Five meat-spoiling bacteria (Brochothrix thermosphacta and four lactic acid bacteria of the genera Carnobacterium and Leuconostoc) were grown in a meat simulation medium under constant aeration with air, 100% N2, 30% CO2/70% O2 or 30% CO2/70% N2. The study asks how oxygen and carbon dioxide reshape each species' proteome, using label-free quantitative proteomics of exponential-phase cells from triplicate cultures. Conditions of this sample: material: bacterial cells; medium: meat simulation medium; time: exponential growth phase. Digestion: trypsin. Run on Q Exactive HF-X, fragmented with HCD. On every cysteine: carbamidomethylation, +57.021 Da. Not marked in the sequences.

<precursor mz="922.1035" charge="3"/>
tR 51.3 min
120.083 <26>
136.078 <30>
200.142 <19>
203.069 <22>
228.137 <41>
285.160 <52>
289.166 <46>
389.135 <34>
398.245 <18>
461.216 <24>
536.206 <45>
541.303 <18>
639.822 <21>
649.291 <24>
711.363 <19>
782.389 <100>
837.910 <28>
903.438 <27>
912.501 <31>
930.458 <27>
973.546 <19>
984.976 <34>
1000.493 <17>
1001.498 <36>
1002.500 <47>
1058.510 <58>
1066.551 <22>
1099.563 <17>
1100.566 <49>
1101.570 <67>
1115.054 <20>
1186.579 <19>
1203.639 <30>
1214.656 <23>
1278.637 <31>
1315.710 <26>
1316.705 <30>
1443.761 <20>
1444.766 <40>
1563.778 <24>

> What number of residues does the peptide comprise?
A total of 25 residues.

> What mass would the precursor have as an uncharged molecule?
Evaluating 3 × (m/z − 1.00728) gives 2763.289 Da.

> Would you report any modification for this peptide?
None.

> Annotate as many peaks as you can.
mz,ion
289.166,y(2) +NR
461.216,y(4) +GD
711.363,y(6) +HL
1066.551,y(10)
1278.637,y(12) +PD
639.822,y(12)^2
1563.778,y(15) +PTS
782.389,y(15)^2
903.438,y(17)^2 +NQ
984.976,y(18)^2 +Y
1058.510,y(19)^2 +F
1115.054,y(20)^2 +I
203.069,b(2) +SD
389.135,b(4) +AD
536.206,b(5) +F
649.291,b(6) +I
837.910,y(16)-17^2
200.142,int VQ-28
228.137,int VQ
120.083,F immonium
136.078,Y immonium

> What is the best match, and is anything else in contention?
SDADFIFYNQPTSPDGAVQHLGDNR, secure, 99%

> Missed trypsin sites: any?
No missed cleavages.

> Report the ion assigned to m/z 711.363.
The peak at m/z 711.363 is assigned to y(6), which represents the last 6 residues (HLGDNR), charge 1+.

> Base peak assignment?
The ion at m/z 782.389 is y(15)^2, corresponding to the last 15 residues (PTSPDGAVQHLGDNR), charge 2+.

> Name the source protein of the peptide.
TerD family protein (RAK27_13140, A0AAW9K838, Carnobacterium maltaromaticum), residues 57 to 81.